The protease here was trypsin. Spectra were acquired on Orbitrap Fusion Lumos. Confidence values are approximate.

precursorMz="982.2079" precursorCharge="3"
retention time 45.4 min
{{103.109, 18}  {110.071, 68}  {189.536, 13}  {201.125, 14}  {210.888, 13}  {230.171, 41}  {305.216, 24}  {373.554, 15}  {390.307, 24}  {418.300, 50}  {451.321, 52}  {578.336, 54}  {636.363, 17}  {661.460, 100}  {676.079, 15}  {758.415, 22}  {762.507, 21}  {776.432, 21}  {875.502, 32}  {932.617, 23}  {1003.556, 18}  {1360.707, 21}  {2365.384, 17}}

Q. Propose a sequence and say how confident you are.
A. [+304.2071]-LC[+57.0215]PTVQLEDIC[+57.0215]NHQGLTPLK[+304.2071]
P(correct): 0.99

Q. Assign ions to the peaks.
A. y3+ at 661.460, H immonium at 110.071, b2+ at 578.336, y1+ at 451.321, b1+ at 418.300, b5+ at 875.502, intact tag at 305.216, a1+ at 390.307, y6+ at 932.617, b4-H2O+ at 758.415, y4+ at 762.507, b9+ at 1360.707, b4+ at 776.432, b6+ at 1003.556, internal TV at 201.125

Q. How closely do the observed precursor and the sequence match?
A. Compared with the calculated m/z (982.2009), the error amounts to +7.2 ppm.

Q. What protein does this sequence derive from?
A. Transient receptor potential cation channel subfamily V member 2 (Trpv2, Q9WTR1), residues 276 to 295.

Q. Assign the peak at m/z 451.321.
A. The peak at m/z 451.321 is the ion y1+, which here means the last residue (K), charge 1+.